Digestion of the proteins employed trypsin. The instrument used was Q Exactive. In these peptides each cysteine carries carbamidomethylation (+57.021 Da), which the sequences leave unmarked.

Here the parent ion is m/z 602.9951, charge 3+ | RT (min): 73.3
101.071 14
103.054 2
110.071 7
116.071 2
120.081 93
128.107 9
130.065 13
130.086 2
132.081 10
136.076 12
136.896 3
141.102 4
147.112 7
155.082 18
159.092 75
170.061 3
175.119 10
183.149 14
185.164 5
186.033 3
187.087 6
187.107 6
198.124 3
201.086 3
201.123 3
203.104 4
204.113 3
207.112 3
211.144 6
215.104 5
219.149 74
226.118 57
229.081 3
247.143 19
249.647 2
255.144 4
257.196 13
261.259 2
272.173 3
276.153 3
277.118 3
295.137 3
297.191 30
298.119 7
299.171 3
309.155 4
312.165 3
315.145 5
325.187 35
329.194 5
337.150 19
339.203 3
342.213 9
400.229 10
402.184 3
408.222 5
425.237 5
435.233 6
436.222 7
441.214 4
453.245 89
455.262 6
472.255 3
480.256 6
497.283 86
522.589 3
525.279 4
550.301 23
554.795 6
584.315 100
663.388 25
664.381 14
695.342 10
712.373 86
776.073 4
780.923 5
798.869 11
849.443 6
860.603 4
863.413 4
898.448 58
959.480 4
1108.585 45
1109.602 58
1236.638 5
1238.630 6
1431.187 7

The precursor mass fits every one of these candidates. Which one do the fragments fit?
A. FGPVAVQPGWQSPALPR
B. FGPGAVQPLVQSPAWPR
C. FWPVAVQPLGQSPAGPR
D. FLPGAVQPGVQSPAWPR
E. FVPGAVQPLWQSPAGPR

FVPGAVQPLWQSPAGPR, choice E. b and y ion matches: 6 for A, 2 for B, 7 for C, 2 for D and 14 for E.

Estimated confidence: confident
Peaks accounted for:
101.07	imm. Q
120.08	imm. F
155.08	internal-PG
159.09	imm. W
175.12	y1
183.15	internal-PL-CO
198.12	internal-QP-CO
211.14	internal-PL
219.15	a2
226.12	internal-QP
247.14	b2
255.14	y2-NH3
272.17	y2
299.17	internal-AVQ
312.17	y3-NH3
315.15	internal-WQ
325.19	internal-VQP
329.19	y3
339.20	internal-QPL
400.23	y4
441.21	y8-NH3^2+
453.25	internal-PGAVQ
472.26	b5
480.26	y5-NH3
497.28	y5
525.28	internal-QPLW
550.30	internal-PGAVQP
554.80	y10^2+
584.32	y6
695.34	y7-NH3
712.37	y7
780.92	y15^2+
898.45	y8
1108.59	y10
1236.64	y11